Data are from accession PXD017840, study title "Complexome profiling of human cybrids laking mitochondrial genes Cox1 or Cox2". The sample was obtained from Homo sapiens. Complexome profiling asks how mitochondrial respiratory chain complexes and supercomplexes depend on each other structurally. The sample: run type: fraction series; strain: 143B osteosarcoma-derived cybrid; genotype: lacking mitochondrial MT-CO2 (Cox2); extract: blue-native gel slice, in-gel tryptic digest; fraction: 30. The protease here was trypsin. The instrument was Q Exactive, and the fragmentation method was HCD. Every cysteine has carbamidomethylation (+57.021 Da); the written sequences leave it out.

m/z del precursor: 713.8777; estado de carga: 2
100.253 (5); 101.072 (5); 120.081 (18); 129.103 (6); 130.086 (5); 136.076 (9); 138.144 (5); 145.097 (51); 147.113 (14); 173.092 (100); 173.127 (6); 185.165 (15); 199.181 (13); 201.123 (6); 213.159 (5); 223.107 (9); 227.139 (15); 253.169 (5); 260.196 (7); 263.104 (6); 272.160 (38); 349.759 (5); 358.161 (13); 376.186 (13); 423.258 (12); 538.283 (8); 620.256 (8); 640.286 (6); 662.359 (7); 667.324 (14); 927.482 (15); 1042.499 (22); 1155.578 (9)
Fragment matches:
- 147.11: y_1 +K
- 260.20: y_2 +L
- 423.26: y_3 +Y
- 538.28: y_4 +D
- 667.32: y_5 +E
- 927.48: y_7 +FI
- 1042.50: y_8 +D
- 1155.58: y_9 +L
- 173.09: b_2 +TA
- 272.16: b_3 +V
- 129.10: y_1-18
- 130.09: y_1-17
- 145.10: a_2
- 185.17: int VL-28
- 213.16: int VL
- 263.10: int DF
- 358.16: int IED
- 376.19: int LDF
- 120.08: immonium F
- 136.08: immonium Y
Plausible peptides:
  TAVLDFIEDYLK - 0.99
Modified residues: none; Elemental formula: C67H103N13O21; Monoisotopic mass: 1425.7391 Da; Precursor error: +1.2 ppm; Cleavages seen: 9 of 11; Protein: Syntaxin-18 (STX18, Q9P2W9); Residues: 132-143; Order taken from the database: T1-A2, F6-I7